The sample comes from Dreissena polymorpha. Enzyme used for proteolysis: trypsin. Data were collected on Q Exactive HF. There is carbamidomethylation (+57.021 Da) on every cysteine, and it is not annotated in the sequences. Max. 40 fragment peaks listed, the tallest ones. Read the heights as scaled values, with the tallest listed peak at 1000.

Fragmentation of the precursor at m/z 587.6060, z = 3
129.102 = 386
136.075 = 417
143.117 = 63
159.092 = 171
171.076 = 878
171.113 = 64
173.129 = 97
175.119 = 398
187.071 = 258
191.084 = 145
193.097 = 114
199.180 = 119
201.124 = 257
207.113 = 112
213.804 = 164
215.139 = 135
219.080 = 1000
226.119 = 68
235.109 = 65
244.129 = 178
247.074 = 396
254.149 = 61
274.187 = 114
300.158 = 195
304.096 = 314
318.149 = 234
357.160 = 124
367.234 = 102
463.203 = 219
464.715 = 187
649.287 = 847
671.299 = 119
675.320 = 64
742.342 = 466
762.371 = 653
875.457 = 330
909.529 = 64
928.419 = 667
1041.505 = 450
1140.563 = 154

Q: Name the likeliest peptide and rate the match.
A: DMGVSMVIWANHNMR
Confidence: 99%

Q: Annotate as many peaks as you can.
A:
159.09	W immonium
175.12	y(1)
219.08	a(2)
226.12	internal GVS-H2O
244.13	internal GVS
247.07	b(2)
304.10	b(3)
318.15	internal VSM
464.72	y(7)++
671.30	y(5)
742.34	y(6)
928.42	y(7)
1041.51	y(8)
1140.56	y(9)

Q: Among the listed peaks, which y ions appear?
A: y1, y5, y6, y7, y8 and y9.